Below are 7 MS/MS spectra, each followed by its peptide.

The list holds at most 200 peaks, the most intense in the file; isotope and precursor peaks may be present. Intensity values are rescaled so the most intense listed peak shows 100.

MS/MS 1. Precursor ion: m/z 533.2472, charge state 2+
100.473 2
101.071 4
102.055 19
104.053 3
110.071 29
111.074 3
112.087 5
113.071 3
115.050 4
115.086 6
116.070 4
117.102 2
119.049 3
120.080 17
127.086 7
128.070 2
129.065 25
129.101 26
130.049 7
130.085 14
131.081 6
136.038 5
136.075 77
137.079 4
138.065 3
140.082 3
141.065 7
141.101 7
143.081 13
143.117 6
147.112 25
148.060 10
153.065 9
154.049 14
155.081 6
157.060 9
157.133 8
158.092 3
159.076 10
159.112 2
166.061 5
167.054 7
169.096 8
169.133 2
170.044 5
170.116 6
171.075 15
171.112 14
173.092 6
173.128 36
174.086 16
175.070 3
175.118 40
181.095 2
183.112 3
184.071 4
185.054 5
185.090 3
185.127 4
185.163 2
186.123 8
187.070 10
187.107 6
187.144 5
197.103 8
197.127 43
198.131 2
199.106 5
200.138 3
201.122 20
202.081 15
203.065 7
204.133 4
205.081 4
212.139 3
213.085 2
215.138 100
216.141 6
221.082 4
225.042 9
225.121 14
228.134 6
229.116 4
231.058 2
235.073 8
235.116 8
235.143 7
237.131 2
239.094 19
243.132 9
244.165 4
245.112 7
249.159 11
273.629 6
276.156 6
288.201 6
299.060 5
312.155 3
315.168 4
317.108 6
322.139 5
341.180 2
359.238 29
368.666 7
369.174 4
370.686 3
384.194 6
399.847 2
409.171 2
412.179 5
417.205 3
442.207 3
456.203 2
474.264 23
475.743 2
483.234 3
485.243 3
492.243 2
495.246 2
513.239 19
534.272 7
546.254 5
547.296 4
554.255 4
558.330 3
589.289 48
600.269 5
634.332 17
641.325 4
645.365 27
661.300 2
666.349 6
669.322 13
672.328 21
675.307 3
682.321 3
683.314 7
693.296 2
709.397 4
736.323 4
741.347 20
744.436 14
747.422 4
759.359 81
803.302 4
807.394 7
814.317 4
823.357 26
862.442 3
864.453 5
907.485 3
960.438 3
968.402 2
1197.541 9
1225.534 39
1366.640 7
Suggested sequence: EISM[Oxidation]DDALR - 99%
Elemental formula: C42H72N12O18S; Precursor error: -0.9 ppm; Intensity explained: 29%
Peak labels: 215.138 [a2]; 759.359 [y7-CH4SO]; 589.289 [y5]; 175.118 [y1]; 359.238 [y3]; 823.357 [y7]; 474.264 [y4]; 672.328 [y6-CH4SO]; 102.055 [a1]; 225.121 [b2-H2O]; 243.132 [b2]; 368.666 [y6^2]; 288.201 [y2]; 216.141 [a2+i]; 412.179 [y7^2]; 112.087 [imm R-NH3]; 736.323 [y6]; 104.053 [imm M]; 312.155 [b3-H2O]; 158.092 [y1-NH3]

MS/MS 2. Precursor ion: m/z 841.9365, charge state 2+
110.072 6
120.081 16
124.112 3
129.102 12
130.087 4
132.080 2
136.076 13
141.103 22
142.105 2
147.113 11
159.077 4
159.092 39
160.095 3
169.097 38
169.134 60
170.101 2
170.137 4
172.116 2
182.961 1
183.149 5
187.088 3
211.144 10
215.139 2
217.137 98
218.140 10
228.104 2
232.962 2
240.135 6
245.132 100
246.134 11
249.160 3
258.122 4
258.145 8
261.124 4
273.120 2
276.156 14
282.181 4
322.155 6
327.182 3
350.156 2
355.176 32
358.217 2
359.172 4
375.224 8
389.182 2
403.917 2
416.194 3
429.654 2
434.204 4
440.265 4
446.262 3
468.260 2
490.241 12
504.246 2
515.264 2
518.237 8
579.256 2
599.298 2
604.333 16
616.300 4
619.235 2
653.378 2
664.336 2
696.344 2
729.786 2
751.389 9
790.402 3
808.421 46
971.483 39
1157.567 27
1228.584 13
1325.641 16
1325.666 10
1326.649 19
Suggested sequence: LMLPAWYGFGTAVEK - 99%
Elemental formula: C81H119N17O20S; Precursor error: +2.8 ppm; Intensity explained: 79%
Peak labels: 245.132 [b2]; 217.137 [a2]; 808.421 [y8]; 971.483 [y9]; 159.092 [imm W]; 169.097 [int PA]; 355.176 [int PAW]; 1157.567 [y10]; 141.103 [int PA-CO]; 1326.649 [y12+i]; 120.081 [imm F]; 1325.641 [y12]; 604.333 [y6]; 276.156 [y2]; 1228.584 [y11]; 136.076 [imm Y]; 129.102 [y1-H2O]; 246.134 [b2+i]; 147.113 [y1]; 218.140 [a2+i]; 211.144 [int LP]; 751.389 [y7]; 258.145 [y2-H2O]; 518.237 [int PAWY]; 375.224 [y3]; 183.149 [int LP-CO]; 282.181 [int LPA]; 130.087 [y1-NH3]; 159.077 [int GT]; 258.122 [int AW]; 446.262 [y4]; 790.402 [y8-H2O]; 160.095 [imm W+i]; 468.260 [int LPAW]; 358.217 [b3]; 170.101 [int PA+i]; 142.105 [int PA-CO+i]

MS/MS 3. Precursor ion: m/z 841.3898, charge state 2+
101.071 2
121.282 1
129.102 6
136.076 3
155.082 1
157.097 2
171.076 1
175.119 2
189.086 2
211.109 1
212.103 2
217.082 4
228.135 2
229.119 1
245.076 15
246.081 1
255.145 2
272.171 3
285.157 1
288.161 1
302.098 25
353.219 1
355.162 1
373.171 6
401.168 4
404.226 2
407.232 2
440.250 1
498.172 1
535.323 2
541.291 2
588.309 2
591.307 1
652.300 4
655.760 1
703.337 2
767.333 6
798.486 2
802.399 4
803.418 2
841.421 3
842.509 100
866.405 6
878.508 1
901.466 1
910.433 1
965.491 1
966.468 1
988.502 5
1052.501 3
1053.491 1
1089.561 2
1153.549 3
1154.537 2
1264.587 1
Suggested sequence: DEGVQTSVVDTM[Oxidation]QTR - 99%
Elemental formula: C66H112N20O29S; Precursor error: +1.5 ppm; Intensity explained: 44%
Peak labels: 302.098 [b3]; 245.076 [b2]; 767.333 [y6]; 866.405 [y7]; 129.102 [int GV-CO]; 373.171 [a4]; 988.502 [y9-CH4SO]; 802.399 [y7-CH4SO]; 401.168 [b4]; 217.082 [a2]; 652.300 [y5]; 1052.501 [y9]; 1153.549 [y10]; 703.337 [y6-CH4SO]; 588.309 [y5-CH4SO]; 101.071 [imm Q]; 228.135 [int VQ]; 189.086 [int TS]; 175.119 [y1]; 157.097 [int GV]; 404.226 [y3]; 285.157 [int GVQ]; 1264.587 [y11-NH3]; 171.076 [int TS-H2O]; 246.081 [b2+i]

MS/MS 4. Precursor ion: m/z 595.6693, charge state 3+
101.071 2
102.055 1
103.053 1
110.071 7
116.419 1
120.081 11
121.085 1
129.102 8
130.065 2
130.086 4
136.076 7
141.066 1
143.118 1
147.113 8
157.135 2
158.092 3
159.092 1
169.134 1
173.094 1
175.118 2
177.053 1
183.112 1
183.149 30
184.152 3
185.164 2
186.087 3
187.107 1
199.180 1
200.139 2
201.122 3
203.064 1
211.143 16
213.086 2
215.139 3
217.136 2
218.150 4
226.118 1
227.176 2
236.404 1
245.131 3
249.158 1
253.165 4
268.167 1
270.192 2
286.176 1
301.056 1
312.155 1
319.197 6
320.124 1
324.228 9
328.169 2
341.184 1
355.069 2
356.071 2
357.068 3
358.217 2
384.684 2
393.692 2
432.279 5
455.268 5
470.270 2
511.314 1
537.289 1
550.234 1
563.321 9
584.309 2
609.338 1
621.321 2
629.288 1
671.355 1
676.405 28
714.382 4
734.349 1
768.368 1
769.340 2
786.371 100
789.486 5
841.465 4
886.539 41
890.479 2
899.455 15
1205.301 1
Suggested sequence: LRAENSDIPIIMLTAK - 99%
Elemental formula: C78H137N21O24S; Precursor error: -0.3 ppm; Intensity explained: 80%
Peak labels: 786.371 [b7]; 886.539 [y8]; 183.149 [int IP-CO]; 676.405 [y6]; 211.143 [int IP]; 899.455 [b8]; 324.228 [int IPI]; 563.321 [y5]; 147.113 [y1]; 129.102 [y1-H2O]; 319.197 [y3]; 432.279 [y4]; 455.268 [int PIIM]; 789.486 [y7]; 218.150 [y2]; 253.165 [b2-NH3]; 714.382 [y13-NH3^2]; 130.086 [y1-NH3]; 184.152 [int IP-CO+i]; 245.131 [int IM]; 201.122 [y2-NH3]; 215.139 [int LT]; 470.270 [b4]; 217.136 [int IM-CO]; 200.139 [y2-H2O]; 358.217 [int IIM]; 393.692 [b7^2]; 584.309 [b5]; 769.340 [b7-NH3]; 384.684 [b7-H2O^2]; 270.192 [b2]; 227.176 [int II]; 102.055 [imm E]; 203.064 [int SD]; 268.167 [int LTA-H2O]; 199.180 [int II-CO]; 768.368 [b7-H2O]; 286.176 [int LTA]

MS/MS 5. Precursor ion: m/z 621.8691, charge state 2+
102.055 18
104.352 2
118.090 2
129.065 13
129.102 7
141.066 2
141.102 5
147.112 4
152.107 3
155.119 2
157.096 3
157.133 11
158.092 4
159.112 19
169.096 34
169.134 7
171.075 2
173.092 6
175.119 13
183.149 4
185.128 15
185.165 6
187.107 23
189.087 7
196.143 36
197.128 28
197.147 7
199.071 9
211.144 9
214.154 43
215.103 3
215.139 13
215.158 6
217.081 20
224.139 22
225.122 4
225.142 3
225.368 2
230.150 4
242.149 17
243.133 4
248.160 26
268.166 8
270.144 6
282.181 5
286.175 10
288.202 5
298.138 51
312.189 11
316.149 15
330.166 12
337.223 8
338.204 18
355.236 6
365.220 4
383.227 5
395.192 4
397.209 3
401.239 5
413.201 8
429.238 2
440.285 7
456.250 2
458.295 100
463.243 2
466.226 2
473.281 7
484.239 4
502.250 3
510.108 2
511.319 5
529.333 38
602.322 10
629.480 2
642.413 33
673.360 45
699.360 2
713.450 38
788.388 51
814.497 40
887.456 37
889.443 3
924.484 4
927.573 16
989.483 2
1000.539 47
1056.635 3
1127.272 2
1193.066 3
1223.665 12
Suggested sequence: VSELTAIAPLTK - 99%
Elemental formula: C56H99N13O18; Precursor error: +0.4 ppm; Intensity explained: 46%
Peak labels: 458.295 [y4]; 298.138 [b3-H2O]; 814.497 [y8]; 529.333 [y5]; 713.450 [y7]; 169.096 [b2-H2O]; 642.413 [y6]; 248.160 [y2]; 187.107 [b2]; 159.112 [a2]; 102.055 [imm E]; 927.573 [y9]; 316.149 [b3]; 330.166 [int SEL]; 312.189 [int PLT]; 286.175 [int LTA]; 268.166 [int LTA-H2O]; 129.102 [y1-H2O]; 440.285 [y4-H2O]; 511.319 [y5-H2O]; 401.239 [a4]; 282.181 [int IAP]; 383.227 [int APLT]; 147.112 [y1]; 230.150 [y2-H2O]; 1056.635 [y10]; 429.238 [b4]

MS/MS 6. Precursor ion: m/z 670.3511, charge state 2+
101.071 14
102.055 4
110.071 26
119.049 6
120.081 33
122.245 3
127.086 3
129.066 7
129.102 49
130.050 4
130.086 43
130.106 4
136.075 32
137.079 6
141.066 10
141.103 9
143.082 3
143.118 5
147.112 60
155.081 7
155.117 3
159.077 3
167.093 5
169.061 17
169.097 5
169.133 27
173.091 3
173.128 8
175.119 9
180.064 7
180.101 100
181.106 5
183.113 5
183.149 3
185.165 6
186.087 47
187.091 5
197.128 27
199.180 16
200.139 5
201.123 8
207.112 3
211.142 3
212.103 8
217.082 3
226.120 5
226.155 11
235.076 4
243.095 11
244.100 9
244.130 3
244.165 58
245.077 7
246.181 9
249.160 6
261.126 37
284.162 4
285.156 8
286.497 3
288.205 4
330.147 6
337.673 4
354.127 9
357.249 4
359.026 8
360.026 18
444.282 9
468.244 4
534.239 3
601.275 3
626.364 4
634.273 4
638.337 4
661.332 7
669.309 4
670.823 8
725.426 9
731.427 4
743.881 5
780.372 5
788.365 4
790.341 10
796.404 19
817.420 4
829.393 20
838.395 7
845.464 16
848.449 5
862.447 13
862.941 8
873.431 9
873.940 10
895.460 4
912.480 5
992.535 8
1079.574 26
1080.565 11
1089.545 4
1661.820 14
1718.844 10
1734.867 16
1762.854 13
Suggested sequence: LM[Oxidation]SFNSTVSLPK - 99%
Elemental formula: C59H98N14O19S; Precursor error: +1.7 ppm; Intensity explained: 33%
Peak labels: 147.112 [y1]; 244.165 [y2]; 129.102 [y1-H2O]; 130.086 [y1-NH3]; 261.126 [b2]; 120.081 [imm F]; 197.128 [b2-CH4SO]; 1079.574 [y10]; 845.464 [y8]; 226.155 [y2-H2O]; 444.282 [y4]; 992.535 [y9]; 330.147 [b3-H2O]; 731.427 [y7]; 284.162 [b3-CH4SO]; 357.249 [y3]; 130.106 [y1-H2O+i]

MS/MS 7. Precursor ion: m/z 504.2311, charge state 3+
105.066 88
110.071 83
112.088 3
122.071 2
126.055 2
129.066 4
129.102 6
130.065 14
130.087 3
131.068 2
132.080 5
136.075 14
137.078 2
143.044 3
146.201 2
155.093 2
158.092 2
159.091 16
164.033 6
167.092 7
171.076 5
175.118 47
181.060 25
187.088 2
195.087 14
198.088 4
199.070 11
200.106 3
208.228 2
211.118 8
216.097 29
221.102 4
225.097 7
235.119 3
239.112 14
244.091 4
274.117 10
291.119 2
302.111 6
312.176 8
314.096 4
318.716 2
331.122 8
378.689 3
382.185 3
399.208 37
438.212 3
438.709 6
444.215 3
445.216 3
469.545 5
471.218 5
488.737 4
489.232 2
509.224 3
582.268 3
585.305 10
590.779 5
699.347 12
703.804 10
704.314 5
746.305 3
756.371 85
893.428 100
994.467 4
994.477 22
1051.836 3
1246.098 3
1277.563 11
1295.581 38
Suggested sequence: SQDWTHGNSVSHR - 99%
Elemental formula: C62H91N23O22; Precursor error: +0.4 ppm; Intensity explained: 73%
Peak labels: 893.428 [y8]; 756.371 [y7]; 110.071 [imm H]; 175.118 [y1]; 1295.581 [y11]; 399.208 [y3]; 216.097 [b2]; 994.477 [y9]; 159.091 [imm W]; 239.112 [int TH]; 195.087 [int HG]; 699.347 [y6]; 1277.563 [y11-H2O]; 199.070 [b2-NH3]; 274.117 [int DW-CO]; 703.804 [y12-NH3^2]; 585.305 [y5]; 312.176 [y2]; 331.122 [b3]; 211.118 [int TH-CO]; 225.097 [int SH]; 167.092 [int HG-CO]; 438.709 [y8-NH3^2]; 302.111 [int DW]; 590.779 [y10^2]; 221.102 [int TH-H2O]; 488.737 [y9-H2O^2]; 314.096 [b3-NH3]; 198.088 [b2-H2O]; 244.091 [int QD]; 438.212 [y8-H2O^2]; 112.088 [imm R-NH3]; 382.185 [y3-NH3]; 582.268 [y10-NH3^2]; 378.689 [y7^2]; 200.106 [y3^2]; 489.232 [y9-NH3^2]; 158.092 [y1-NH3]

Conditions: The sample was digested using trypsin. The spectra were recorded on Q Exactive. Processing: isotope clusters collapsed and converted to charge 1; other peaks left as measured.